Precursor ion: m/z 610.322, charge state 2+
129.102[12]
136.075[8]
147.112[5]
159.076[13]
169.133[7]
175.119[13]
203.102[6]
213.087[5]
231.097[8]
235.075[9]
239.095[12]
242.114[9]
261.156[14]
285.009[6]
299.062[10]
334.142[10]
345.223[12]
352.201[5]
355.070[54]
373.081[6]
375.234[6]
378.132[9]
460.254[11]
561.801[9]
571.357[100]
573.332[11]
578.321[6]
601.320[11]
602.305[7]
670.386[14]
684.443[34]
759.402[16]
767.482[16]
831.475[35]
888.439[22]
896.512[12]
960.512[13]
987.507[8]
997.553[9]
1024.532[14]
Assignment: SATEM(+15.99)LPVTVR
Estimated confidence: 0.99
Modified residues: oxidation on M5
Chemical formula: C51H90N14O18S
Theoretical neutral mass: 1218.6278 Da
Cleavages seen: 7 of 10
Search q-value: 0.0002
Observed mass: 1218.629 Da
Residues the ladder does not order: S1-A2, P7-V8, T9-V10
Interpreted peaks:
159.076 → b2
175.119 → y1
242.114 → b3-H2O
375.234 → y3
378.132 → internal TEM(+15.99)
571.357 → y5
578.321 → prec-CH4SO^2
601.320 → prec-H2O^2
684.443 → y6
767.482 → y7-CH4SO
831.475 → y7
896.512 → y8-CH4SO
960.512 → y8

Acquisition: Organism(s): Drosophila melanogaster. The protease here was trypsin. Spectra were acquired on Q Exactive.